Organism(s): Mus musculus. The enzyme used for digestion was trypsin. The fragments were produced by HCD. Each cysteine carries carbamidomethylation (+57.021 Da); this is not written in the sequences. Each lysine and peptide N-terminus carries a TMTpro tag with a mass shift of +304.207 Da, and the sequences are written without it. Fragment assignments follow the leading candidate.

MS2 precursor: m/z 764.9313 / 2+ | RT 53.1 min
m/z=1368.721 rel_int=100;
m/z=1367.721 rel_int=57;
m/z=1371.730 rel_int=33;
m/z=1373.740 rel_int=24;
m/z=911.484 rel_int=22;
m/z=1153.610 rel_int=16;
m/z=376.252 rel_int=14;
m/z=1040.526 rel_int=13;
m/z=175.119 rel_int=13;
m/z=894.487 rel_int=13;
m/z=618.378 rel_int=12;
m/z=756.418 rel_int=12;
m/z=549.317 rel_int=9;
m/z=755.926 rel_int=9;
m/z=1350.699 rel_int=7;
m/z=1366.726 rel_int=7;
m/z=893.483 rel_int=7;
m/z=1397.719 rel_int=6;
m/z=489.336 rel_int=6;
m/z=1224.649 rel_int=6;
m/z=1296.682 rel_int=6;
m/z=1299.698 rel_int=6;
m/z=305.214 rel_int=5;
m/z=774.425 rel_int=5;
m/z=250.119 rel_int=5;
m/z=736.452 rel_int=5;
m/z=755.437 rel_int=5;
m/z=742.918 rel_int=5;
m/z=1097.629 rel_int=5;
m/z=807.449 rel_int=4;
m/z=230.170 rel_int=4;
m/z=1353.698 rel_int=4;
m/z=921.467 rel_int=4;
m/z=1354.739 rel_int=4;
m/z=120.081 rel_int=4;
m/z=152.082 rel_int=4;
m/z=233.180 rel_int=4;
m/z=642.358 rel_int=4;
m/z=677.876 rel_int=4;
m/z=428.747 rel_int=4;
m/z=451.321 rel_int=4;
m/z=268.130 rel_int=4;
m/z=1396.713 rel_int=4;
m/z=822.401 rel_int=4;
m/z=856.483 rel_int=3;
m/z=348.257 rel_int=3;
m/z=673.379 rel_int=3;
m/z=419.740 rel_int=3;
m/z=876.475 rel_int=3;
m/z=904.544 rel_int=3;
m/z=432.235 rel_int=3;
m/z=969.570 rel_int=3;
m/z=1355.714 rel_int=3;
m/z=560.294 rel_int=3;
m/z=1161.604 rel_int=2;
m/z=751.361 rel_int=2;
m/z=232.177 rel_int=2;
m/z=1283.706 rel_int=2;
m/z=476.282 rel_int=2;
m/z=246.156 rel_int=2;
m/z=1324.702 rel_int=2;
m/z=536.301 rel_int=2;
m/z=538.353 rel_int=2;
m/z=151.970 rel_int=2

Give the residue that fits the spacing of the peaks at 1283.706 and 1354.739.
Gap: 71.033 | Match: alanine (A) | Residue mass: 71.037

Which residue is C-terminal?
The residue is arginine (R).

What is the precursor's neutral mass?
(m/z − 1.00728) × 2 = 1527.848 Da.

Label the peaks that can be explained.
  175.119 y1
  246.156 y2
  432.235 y3
  560.294 y4
  673.379 y5
  774.425 y6
  911.484 y7
  1040.526 y8
  1153.610 y9
  376.252 b1
  489.336 b2
  618.378 b3
  755.437 b4
  856.483 b5
  428.747 b5 2+
  969.570 b6
  1097.629 b7
  549.317 b7 2+
  1283.706 b8
  642.358 b8 2+
  1354.739 b9
  677.876 b9 2+
  419.740 b5-H2O 2+
  476.282 b6-H2O 2+
  348.257 a1
  755.926 parent-H2O 2+
  756.418 parent-NH3 2+
  305.214 intact tag

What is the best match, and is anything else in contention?
#1 AIEHTLQWAR, probability 0.99

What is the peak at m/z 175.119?
Assignment for m/z 175.119: y1, i.e. the last residue (R), charge 1+.

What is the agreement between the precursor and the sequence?
theoretical_mz=764.9314; error=-0.1 ppm.

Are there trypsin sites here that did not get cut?
Missed sites: 0.

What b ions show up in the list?
b1, b2, b3, b4, b5, b6, b7, b8 and b9.